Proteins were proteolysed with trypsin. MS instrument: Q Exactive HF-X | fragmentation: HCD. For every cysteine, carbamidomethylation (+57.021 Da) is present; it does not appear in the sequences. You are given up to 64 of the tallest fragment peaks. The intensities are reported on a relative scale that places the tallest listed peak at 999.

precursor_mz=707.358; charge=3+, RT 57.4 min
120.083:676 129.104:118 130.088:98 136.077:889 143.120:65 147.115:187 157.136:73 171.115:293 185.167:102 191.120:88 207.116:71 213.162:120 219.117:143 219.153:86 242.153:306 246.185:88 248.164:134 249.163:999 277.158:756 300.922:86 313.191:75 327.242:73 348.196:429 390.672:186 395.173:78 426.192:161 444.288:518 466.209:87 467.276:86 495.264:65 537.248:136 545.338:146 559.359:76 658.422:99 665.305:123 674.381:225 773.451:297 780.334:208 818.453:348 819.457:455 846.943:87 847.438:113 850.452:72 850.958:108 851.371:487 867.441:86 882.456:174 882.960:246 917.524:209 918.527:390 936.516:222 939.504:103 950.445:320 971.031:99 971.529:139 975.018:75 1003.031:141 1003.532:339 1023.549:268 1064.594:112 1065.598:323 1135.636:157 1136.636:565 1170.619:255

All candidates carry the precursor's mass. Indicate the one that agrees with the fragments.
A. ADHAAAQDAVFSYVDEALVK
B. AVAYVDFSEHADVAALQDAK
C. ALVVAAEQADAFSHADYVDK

ADHAAAQDAVFSYVDEALVK, candidate A. b and y ions with a match: 16 for A, 3 for B and 1 for C.

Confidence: 0.99
Ion assignments: F immonium 120.083, y1-H2O 129.104, y1-NH3 130.088, Y immonium 136.077, y1 147.115, y2 246.185, b8++ 390.672, b4 395.173, b9++ 426.192, b5 466.209, b6 537.248, b7 665.305, y6 674.381, y7 773.451, b8 780.334, b9 851.371, y8 936.516, b10 950.445, y9 1023.549, y10 1170.619
Probable co-eluting peptide: YLAFVCLTPVTK, charge 2, m/z 706.39; its peaks: y2 248.164, b2 277.158, b3 348.196, y4 444.288, b4 495.264, y5 545.338, y6 658.422, y7 818.453, y8 917.524, y9 1064.594, y10 1135.636